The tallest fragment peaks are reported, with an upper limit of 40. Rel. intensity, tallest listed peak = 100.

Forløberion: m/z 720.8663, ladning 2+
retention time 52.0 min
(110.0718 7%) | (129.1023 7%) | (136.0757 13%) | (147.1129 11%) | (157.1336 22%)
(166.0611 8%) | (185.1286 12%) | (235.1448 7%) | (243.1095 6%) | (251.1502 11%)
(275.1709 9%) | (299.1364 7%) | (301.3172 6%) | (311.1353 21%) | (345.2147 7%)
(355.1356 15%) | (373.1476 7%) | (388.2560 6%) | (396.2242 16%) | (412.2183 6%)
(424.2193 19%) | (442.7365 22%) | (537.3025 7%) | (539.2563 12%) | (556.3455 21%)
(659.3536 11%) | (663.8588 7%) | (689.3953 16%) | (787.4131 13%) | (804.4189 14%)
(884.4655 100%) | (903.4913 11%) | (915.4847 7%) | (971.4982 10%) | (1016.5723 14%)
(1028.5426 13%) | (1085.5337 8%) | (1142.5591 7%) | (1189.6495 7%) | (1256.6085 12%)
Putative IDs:
- ALGGGGGSPGACPALGAK: very high
Chemical formula: C60H101N19O20S; Cleavages seen: 11 of 17; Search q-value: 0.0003; Protein's organism: Mus musculus; Precursor neutral mass: 1439.718 Da; Termini: one end was not made by the enzyme
Interpreted peaks:
y1-H2O 129.10
y1 147.11
a2 157.13
b2 185.13
y3 275.17
internal GGSP 299.14
y4 388.26
y10²⁺ 442.74
b8-H2O 539.26
y6 556.35
y7 659.35
y9 787.41
y10 884.47
y11 971.50
y13 1085.53
y14 1142.56
y16 1256.61

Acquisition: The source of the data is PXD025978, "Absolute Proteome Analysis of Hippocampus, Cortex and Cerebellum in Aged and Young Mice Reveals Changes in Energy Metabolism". In terms of species, the sample is from Mus musculus. Experimental condition: strain: C57BL/10J; extract: SDS lysate, MED FASP LysC and trypsin digest. Digestion protease: trypsin. Fragmentation by HCD; spectra measured on Q Exactive HF.